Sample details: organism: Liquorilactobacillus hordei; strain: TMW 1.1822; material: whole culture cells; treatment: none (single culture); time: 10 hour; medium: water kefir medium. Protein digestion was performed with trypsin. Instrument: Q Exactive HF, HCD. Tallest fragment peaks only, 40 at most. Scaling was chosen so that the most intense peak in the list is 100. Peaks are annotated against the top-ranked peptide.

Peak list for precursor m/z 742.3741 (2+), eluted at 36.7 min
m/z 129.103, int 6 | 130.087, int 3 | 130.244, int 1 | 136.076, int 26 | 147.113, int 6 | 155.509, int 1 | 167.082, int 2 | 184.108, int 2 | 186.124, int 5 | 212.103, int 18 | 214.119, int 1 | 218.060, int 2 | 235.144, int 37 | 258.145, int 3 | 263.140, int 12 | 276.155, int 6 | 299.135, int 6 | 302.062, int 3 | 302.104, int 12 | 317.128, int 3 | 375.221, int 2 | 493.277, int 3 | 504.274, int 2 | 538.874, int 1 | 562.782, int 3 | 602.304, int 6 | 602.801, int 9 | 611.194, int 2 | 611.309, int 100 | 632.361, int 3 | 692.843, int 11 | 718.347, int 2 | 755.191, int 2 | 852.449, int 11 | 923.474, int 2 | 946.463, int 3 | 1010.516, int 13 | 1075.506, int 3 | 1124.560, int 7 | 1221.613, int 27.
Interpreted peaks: y1 +K 147.113 | y2 +E 276.155 | y3 +V 375.221 | y5 +KE 632.361 | y7 +GY 852.449 | y8 +A 923.474 | y9 +S 1010.516 | y10 +N 1124.560 | y10^2 562.782 | y11 +P 1221.613 | y11^2 611.309 | y12^2 +Y 692.843 | b2 +VY 263.140 | y1-H2O 129.103 | y1-NH3 130.087 | y2-H2O 258.145 | y11-H2O^2 602.304 | y11-NH3^2 602.801 | a2 235.144 | PN-CO internal 184.108 | PN internal 212.103 | PNS internal 299.135 | immonium Y 136.076
Candidates:
* VYPNSAGYKEVEK	firm, 99%
Mods: none; Elemental formula: C67H102N16O22; Theoretical neutral mass: 1482.7355 Da; Error: -1.2 ppm; Share of listed intensity explained: 87%; Cleavages seen: 10 of 12; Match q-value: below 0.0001; Protein match: Peptide-binding protein (BSQ49_05390, A0A3S6QP48); Residues: 277-289; Organism: Liquorilactobacillus hordei; Measured neutral mass: 1482.734 Da